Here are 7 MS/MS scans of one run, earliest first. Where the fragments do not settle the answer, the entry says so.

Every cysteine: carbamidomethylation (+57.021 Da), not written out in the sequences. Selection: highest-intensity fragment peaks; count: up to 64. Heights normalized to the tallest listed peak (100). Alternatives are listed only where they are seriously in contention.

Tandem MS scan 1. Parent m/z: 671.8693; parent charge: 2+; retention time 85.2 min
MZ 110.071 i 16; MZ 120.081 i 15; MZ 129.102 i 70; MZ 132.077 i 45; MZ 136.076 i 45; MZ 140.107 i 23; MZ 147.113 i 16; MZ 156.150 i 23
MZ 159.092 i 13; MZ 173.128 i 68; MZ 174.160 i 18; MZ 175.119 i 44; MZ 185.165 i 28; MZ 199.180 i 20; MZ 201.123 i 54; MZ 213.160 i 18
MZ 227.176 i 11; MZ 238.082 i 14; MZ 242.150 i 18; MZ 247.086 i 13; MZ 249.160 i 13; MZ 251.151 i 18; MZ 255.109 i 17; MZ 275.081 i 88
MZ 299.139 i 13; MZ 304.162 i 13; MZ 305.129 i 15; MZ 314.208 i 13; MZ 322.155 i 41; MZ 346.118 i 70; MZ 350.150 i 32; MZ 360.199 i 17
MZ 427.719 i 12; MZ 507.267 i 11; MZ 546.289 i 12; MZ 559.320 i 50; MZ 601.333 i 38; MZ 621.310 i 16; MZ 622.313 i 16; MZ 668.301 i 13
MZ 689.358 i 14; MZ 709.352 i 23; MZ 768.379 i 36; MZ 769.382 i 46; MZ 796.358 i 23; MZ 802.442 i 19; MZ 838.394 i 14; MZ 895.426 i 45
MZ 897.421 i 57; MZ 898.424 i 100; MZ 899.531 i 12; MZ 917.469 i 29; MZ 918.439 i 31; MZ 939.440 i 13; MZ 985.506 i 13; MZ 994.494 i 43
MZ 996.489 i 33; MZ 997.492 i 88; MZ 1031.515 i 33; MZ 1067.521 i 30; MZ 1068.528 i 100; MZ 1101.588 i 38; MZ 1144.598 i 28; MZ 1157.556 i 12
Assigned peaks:
- y1, 175.119
- b2, 242.150
- y6, 689.358
- y7, 802.442
- y8, 917.469
- y9, 1101.588
Peptide: LQK[+56.0262]DLEGLSQR
Probability: 40%

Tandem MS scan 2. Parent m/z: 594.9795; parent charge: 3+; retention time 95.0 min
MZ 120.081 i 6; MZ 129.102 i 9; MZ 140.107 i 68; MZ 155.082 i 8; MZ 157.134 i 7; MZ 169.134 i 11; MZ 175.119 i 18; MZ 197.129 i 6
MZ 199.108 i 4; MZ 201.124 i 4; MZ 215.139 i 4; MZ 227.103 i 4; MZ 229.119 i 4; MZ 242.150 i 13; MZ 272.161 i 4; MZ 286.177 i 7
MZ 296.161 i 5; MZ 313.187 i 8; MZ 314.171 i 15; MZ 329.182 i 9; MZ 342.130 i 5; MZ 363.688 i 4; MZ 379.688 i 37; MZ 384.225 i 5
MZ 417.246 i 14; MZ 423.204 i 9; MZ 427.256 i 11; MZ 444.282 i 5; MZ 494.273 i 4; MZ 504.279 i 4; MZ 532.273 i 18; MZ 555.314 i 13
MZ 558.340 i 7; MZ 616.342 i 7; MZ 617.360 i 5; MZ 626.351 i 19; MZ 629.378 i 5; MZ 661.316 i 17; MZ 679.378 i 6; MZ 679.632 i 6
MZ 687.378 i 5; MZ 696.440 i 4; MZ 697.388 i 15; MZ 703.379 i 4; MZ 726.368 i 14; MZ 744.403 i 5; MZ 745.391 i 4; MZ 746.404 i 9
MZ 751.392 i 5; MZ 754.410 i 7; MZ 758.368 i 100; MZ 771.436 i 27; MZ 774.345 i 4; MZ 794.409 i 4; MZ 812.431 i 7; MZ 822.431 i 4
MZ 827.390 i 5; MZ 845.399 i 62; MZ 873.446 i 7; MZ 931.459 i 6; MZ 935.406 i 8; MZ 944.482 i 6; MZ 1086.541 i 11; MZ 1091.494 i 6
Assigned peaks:
- a1, 157.134
- y1, 175.119
- int(PE-28), 199.108
- int(DL-28), 201.124
- int(PE), 227.103
- int(DL), 229.119
- int(LQ), 242.150
- int(K[+56.0262]S), 272.161
- a2, 286.177
- b2-18, 296.161
- int(LQA), 313.187
- b2, 314.171
- int(GK[+56.0262]S), 329.182
- int(PED), 342.130
- y6^2, 379.688
- int(LQAA), 384.225
- y3, 417.246
- y7^2, 423.204
- b3, 427.256
- b9-18^2, 504.279
- y4, 532.273
- b4, 555.314
- b5, 626.351
- y5, 661.316
- b6-18, 679.378
- b6, 697.388
- b7, 754.410
- y6, 758.368
- y7-18, 827.390
- y7, 845.399
- y9, 1086.541
Peptide: K[+56.0262]ELQAAGK[+56.0262]SPEDLER
Probability: 45%
Other possibilities: [+56.0262]-KELQAAGK[+56.0262]SPEDLER (prob. 40%)
The peaks do not settle the modification site.
Protein's organism: Homo sapiens

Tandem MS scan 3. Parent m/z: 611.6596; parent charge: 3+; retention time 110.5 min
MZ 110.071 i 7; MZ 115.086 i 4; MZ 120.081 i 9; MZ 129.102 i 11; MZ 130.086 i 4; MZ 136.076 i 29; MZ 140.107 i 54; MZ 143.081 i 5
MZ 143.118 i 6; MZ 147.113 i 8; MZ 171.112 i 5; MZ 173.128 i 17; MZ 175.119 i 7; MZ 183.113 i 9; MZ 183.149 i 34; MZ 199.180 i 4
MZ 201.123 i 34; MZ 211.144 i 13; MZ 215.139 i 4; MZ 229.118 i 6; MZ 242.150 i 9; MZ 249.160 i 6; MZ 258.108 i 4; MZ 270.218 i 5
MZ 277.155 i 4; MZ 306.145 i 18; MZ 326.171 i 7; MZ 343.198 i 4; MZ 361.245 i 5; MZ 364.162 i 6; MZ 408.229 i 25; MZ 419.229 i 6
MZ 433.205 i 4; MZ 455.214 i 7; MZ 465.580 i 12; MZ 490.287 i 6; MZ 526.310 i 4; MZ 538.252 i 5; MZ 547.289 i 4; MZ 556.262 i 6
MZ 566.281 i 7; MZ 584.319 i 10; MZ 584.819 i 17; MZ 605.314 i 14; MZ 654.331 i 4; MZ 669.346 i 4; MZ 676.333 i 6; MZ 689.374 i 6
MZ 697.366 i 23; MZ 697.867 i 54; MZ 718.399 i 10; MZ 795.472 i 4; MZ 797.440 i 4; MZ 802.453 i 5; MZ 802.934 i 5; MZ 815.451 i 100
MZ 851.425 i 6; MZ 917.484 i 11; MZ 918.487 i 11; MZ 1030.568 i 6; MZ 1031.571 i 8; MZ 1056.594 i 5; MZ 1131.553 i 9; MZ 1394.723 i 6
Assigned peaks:
- a2, 115.086
- y1-18, 129.102
- y1-17, 130.086
- immonium Y, 136.076
- b2, 143.081
- y1, 147.113
- b3, 306.145
- int(PLD), 326.171
- int(TGK[+56.0262]), 343.198
- y3, 361.245
- y7^2, 408.229
- b4, 419.229
- int(PLDE), 455.214
- y4, 490.287
- b5, 547.289
- int(PLDET), 556.262
- y5, 605.314
- int(PLDETL), 669.346
- b6, 676.333
- y6, 718.399
- y7-18, 797.440
- y7, 815.451
- y9, 1056.594
Peptide: AAYLQETGK[+56.0262]PLDETLK
Probability: 90%
Modified residues: propionylation on K9
Calculated monoisotopic mass: 1831.9567 Da
Protein's organism: Homo sapiens
Order not shown by the fragments: G8-K9, T14-L15

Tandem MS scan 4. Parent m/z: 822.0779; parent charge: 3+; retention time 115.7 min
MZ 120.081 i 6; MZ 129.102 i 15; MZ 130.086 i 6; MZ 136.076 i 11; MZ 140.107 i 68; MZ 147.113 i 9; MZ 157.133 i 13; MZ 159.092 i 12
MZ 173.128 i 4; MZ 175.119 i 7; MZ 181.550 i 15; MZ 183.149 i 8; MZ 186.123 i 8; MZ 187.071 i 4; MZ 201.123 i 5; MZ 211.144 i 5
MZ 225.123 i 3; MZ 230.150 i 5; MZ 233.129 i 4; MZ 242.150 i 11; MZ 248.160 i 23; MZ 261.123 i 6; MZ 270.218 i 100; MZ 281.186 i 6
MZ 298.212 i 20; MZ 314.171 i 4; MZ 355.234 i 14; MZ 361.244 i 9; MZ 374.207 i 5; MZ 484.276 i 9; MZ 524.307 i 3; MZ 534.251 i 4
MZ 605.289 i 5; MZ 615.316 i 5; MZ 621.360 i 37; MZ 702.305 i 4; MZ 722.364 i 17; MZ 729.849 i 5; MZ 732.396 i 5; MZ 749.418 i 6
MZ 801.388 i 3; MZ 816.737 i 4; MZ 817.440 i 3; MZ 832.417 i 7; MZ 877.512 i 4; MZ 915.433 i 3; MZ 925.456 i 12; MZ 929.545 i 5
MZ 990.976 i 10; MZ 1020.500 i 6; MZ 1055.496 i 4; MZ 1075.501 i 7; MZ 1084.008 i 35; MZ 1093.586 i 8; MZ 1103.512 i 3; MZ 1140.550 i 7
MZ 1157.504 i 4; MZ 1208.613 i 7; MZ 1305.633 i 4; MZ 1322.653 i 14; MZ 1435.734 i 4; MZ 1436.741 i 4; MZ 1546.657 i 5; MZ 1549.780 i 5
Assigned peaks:
- y1-18, 129.102
- y1-17, 130.086
- immonium Y, 136.076
- y1, 147.113
- a1, 157.133
- immonium W, 159.092
- int(GE), 187.071
- y2-18, 230.150
- int(PY-28), 233.129
- y2, 248.160
- int(PY), 261.123
- a2, 270.218
- b2-17, 281.186
- b2, 298.212
- b3, 355.234
- y3, 361.244
- int(PYI), 374.207
- b4, 484.276
- y4, 524.307
- b5, 615.316
- y5, 621.360
- y6-17, 732.396
- y6, 749.418
- b6, 801.388
- y14^2, 832.417
- y7, 877.512
- b7, 915.433
- y15^2, 925.456
- y16^2, 990.976
- y17^2, 1055.496
- y18-17^2, 1075.501
- y18^2, 1084.008
- y9, 1093.586
- y19^2, 1140.550
- y10, 1208.613
- y11-17, 1305.633
- y11, 1322.653
- y12, 1435.734
- y12 isotope, 1436.741
- y13, 1549.780
Peptide: K[+56.0262]LGEMWNNLNDSEKQPYITK
Probability: 90%
Modified residues: propionylation on K1
Calculated monoisotopic mass: 2463.2104 Da
Protein's organism: Homo sapiens
Order not shown by the fragments: S12-E13

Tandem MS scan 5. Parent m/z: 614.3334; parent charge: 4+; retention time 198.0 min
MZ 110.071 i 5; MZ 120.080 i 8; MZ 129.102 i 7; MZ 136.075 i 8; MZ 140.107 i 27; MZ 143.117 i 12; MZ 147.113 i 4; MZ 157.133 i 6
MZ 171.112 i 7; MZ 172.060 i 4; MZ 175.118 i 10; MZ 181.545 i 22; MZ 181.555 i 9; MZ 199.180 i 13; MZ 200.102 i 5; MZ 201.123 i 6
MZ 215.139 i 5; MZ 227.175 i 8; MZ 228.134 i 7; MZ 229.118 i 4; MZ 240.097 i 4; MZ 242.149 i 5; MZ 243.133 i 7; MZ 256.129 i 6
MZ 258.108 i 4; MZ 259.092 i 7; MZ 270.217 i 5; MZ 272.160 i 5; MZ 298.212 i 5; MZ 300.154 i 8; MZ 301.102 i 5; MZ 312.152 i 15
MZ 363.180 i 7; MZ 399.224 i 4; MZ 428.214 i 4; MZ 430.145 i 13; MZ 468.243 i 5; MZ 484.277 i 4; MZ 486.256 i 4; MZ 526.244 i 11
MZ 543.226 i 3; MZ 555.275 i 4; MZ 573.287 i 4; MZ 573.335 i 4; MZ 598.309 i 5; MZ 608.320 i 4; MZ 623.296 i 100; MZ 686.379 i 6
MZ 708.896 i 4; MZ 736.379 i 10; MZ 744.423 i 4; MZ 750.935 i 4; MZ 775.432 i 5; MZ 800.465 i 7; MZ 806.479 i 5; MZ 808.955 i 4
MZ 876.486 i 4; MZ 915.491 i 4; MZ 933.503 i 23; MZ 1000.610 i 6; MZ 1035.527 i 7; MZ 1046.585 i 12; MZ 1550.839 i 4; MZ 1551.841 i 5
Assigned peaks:
- immonium F, 120.080
- immonium Y, 136.075
- a2, 143.117
- b2, 171.112
- y1, 175.118
- int(VT), 201.123
- int(K[+56.0262]I-28), 270.217
- b3, 272.160
- int(K[+56.0262]I), 298.212
- int(DK[+56.0262]), 300.154
- y5^2, 312.152
- y3, 363.180
- int(VDK[+56.0262]), 399.224
- int(SVDK[+56.0262]), 486.256
- y4, 526.244
- b11^2, 573.335
- y5, 623.296
- y6, 736.379
- b7, 775.432
- b9-18, 915.491
- b9, 933.503
- y8, 1035.527
- b10, 1046.585
Peptide: AVTDKFLSAIVSSVDK[+56.0262]IPYGMR isolated at M+1
Probability: 90%
Modified residues: propionylation on K16
Calculated monoisotopic mass: 2452.3036 Da
Protein's organism: Homo sapiens
Order not shown by the fragments: A1-V2, D4-L7, S8-A9, S12-V14, D15-K16, G20-M21

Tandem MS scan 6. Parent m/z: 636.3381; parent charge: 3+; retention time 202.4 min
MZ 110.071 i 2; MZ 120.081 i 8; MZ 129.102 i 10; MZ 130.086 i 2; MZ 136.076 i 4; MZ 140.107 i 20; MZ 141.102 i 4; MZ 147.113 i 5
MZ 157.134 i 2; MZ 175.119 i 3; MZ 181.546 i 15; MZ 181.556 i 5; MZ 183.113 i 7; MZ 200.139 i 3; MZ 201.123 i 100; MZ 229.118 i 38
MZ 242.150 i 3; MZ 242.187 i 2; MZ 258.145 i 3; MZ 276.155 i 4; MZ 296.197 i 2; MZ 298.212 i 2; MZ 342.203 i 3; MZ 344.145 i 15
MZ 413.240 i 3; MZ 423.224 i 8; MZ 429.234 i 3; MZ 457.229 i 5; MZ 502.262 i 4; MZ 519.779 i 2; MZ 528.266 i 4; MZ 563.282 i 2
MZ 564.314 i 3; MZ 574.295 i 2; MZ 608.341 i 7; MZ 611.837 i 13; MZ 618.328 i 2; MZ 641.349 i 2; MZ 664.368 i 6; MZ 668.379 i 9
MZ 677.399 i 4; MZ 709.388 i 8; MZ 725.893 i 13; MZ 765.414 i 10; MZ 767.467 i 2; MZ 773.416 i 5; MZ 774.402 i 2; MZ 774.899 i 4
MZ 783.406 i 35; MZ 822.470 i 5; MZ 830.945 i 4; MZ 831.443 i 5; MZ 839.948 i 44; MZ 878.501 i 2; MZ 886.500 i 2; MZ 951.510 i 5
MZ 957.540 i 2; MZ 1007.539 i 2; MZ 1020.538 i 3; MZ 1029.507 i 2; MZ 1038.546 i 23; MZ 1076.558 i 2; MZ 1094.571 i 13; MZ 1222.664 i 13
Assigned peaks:
- immonium F, 120.081
- y1-18, 129.102
- y1-17, 130.086
- y1, 147.113
- a2, 201.123
- b2, 229.118
- y2-18, 258.145
- y2, 276.155
- int(LK[+56.0262]), 298.212
- b3, 342.203
- int(LDD), 344.145
- int(DLK[+56.0262]), 413.240
- y3, 423.224
- a4, 429.234
- b4, 457.229
- y9^2, 519.779
- int(DDLK[+56.0262]), 528.266
- y5, 608.341
- y10^2, 611.837
- y11^2, 668.379
- y6, 709.388
- y12^2, 725.893
- y13-18^2, 774.402
- y13-17^2, 774.899
- y13^2, 783.406
- y7, 822.470
- y14-18^2, 830.945
- y14-17^2, 831.443
- y14^2, 839.948
- y8, 951.510
- y9-18, 1020.538
- y9, 1038.546
- y10, 1222.664
Peptide: DLLDDLK[+56.0262]SELTGKFEK
Probability: 85%
Modified residues: propionylation on K7
Calculated monoisotopic mass: 1905.9935 Da
Protein's organism: Homo sapiens
Order not shown by the fragments: D1-L2, G12-K13

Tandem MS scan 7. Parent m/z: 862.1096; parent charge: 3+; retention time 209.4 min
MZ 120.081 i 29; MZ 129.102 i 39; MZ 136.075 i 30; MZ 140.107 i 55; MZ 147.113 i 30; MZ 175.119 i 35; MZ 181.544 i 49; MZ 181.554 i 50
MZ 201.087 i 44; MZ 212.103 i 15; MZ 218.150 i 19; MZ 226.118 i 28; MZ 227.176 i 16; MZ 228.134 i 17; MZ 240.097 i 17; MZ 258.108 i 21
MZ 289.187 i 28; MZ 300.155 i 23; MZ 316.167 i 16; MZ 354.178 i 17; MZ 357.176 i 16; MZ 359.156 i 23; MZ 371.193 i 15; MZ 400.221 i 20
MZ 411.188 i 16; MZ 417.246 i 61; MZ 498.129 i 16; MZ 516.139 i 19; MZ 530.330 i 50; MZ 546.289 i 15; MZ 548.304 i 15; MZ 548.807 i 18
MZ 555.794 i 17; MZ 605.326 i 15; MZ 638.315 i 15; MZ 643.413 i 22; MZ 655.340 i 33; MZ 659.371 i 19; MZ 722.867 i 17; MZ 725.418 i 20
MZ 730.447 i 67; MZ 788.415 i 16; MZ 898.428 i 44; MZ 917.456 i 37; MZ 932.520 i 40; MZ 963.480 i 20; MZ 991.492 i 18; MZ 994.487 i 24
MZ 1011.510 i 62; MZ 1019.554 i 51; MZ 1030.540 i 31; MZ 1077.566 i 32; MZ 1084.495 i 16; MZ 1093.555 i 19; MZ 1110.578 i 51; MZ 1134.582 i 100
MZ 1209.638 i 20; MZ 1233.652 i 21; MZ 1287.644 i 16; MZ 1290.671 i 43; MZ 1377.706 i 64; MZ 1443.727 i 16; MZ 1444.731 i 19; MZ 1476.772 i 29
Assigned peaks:
- y1, 175.119
- y3-17, 400.221
- y3, 417.246
- y4, 546.289
- b9^2, 548.304
- b9^2 isotope, 548.807
- y5, 659.371
- b6, 725.418
- y6, 788.415
- y7, 917.456
- b16^2, 963.480
- b17-17^2, 1011.510
- y8, 1030.540
- y10, 1287.644
Peptide: VLK[+56.0262]EQALQEAMEQLEQ[+0.9840]LELER
Probability: 40%

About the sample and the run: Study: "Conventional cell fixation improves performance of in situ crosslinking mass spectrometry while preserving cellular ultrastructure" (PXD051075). Species in the dataset: Escherichia coli and Homo sapiens. The study tests whether pre-fixing cells with 4% formaldehyde, optionally followed by Triton X-100 permeabilization, preserves cell structure and improves in situ protein labeling and crosslinking for crosslinking mass spectrometry. These runs are monovalent NHS-ester labeling experiments in A549 lung carcinoma cells, comparing live cells with formaldehyde-fixed and fixed plus permeabilized cells, to measure the percent of the proteome labeled. The sample: strain: A549; material: cells; treatment: no fixation; dose: 1 mM labeling reagent; time: 30 min labeling; medium: Ham's F-12K with 10% FBS. Proteins were digested with trypsin. Mass spectrometer: Orbitrap Eclipse. Fragmentation method: HCD.